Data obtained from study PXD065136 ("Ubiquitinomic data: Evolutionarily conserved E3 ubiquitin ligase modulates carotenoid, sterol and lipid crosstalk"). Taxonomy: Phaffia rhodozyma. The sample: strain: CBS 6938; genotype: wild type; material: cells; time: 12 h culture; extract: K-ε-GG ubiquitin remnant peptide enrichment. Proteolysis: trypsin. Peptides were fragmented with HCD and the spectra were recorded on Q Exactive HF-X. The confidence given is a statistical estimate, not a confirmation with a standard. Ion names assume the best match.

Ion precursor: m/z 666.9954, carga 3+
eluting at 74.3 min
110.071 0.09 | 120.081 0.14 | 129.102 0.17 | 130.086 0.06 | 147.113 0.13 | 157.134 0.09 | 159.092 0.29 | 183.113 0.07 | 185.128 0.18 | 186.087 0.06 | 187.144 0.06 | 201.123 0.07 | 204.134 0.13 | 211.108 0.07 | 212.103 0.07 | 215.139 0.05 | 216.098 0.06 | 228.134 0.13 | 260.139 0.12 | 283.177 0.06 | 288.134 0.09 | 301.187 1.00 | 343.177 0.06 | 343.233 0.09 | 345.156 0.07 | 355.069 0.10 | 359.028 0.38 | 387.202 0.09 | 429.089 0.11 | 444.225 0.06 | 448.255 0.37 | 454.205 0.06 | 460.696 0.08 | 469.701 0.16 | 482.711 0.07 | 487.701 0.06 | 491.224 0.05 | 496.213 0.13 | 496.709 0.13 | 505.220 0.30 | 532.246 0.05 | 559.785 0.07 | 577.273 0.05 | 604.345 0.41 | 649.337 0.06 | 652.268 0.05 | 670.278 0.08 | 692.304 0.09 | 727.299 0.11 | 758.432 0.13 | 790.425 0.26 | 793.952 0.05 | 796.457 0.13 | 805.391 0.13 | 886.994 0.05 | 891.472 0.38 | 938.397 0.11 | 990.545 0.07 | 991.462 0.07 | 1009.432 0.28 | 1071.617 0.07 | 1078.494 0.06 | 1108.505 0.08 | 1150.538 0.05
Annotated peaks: 147.113 y1, 204.134 y2, 301.187 y3, 448.255 y4, 604.345 y6, 790.425 y7, 891.472 y8, 990.545 y9, 216.098 b2, 454.205 b4, 670.278 b6, 727.299 b7, 938.397 b9, 469.701 b9 2+, 1009.432 b10, 505.220 b10 2+, 1108.505 b11, 129.102 y1-H2O, 130.086 y1-NH3, 283.177 y3-H2O, 387.202 y7-NH3 2+, 652.268 b6-H2O, 460.696 b9-H2O 2+, 496.213 b10-H2O 2+, 496.709 b10-NH3 2+, 183.113 int. VT-H2O, 186.087 int. NA, 201.123 int. VT, 212.103 int. PN, 260.139 int. TW-CO, 288.134 int. TW, 343.177 int. WGV, 345.156 int. TWG, 444.225 int. VTWG, 110.071 immonium H, 120.081 immonium F, 159.092 immonium W
Proposed sequence: TNTHSEGPNAVTWGVFPGK [confident]
Molecular formula: C89H131N25O28 | Bond coverage: 13 of 18 | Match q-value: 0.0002 | Species: Phaffia rhodozyma | Neutral mass: 1997.964 Da | Residues whose order the peaks leave open: T1-N2, T3-H4, S5-E6, P8-N9, G14-V15